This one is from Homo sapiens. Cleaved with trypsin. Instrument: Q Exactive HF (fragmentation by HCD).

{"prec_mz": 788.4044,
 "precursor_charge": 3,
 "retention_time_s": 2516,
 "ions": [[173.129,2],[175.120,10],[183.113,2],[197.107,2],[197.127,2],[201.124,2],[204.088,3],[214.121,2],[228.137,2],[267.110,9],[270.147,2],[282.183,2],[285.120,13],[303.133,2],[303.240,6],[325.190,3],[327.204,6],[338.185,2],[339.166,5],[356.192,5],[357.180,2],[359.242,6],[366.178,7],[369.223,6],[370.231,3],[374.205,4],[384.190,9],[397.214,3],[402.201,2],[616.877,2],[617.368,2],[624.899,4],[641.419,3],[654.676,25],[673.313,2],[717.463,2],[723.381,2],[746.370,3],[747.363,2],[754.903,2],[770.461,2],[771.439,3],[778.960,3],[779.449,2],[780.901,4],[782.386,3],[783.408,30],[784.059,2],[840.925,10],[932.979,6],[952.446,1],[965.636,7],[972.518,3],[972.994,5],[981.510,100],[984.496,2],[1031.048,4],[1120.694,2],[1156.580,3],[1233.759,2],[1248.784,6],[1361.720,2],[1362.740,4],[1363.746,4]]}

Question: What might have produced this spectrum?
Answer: GGSTVPK[+56.0262]DGPVRPQNAEEEK[+56.0262]R 0.90

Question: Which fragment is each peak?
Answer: 175.12 = y1, 359.24 = y2, 746.37 = y5, 1156.58 = y9, 754.90 = y12++, 783.41 = y13++, 840.93 = y14++, 932.98 = y15++, 981.51 = y16++, 1031.05 = y17++, 303.13 = b4, 402.20 = b5, 972.52 = y16-H2O++, 972.99 = y16-NH3++, 285.12 = b4-H2O, 384.19 = b5-H2O, 374.21 = a5, 173.13 = internal TV-CO, 183.11 = internal TV-H2O, 201.12 = internal TV, 282.18 = internal PK[+56.0262], 357.18 = internal K[+56.0262]DG

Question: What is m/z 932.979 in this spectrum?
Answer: That peak, m/z 932.979, is y15++: the last 15 residues (KDGPVRPQNAEEEKR), charge 2+.